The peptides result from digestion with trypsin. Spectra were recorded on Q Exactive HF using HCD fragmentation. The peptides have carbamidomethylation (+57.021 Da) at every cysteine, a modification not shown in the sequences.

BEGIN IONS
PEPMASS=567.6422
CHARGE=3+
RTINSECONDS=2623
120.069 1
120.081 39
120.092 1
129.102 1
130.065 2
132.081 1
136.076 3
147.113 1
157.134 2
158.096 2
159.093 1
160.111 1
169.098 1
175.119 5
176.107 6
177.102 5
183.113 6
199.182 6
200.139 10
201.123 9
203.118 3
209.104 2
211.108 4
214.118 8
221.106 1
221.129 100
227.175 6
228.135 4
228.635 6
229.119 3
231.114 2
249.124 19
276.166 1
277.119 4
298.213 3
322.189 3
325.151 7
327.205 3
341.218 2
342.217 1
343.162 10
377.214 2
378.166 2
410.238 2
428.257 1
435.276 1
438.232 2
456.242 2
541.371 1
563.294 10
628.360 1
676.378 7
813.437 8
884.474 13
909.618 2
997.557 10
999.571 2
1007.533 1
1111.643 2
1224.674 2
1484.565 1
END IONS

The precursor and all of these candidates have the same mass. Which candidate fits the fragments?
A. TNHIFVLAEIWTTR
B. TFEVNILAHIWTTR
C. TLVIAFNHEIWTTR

The answer is B.

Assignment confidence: high, 99%
Identified fragments:
* 120.081 = imm(F)
* 159.093 = imm(W)
* 175.119 = y1
* 199.182 = int. IL-CO
* 200.139 = int. NI-CO
* 201.123 = int. EV-CO
* 209.104 = int. AH
* 211.108 = int. EV-H2O
* 214.118 = int. VN
* 221.129 = a2
* 227.175 = int. IL
* 228.135 = int. NI
* 229.119 = int. EV
* 231.114 = b2-H2O
* 249.124 = b2
* 276.166 = y2
* 277.119 = int. FE
* 298.213 = int. ILA
* 322.189 = int. LAH
* 325.151 = int. EVN-H2O
* 327.205 = int. VNI
* 341.218 = int. NIL
* 343.162 = int. EVN
* 377.214 = y3
* 378.166 = b3
* 456.242 = int. EVNI
* 563.294 = y4
* 676.378 = y5
* 813.437 = y6
* 884.474 = y7
* 997.557 = y8
* 1007.533 = b9-H2O
* 1224.674 = y10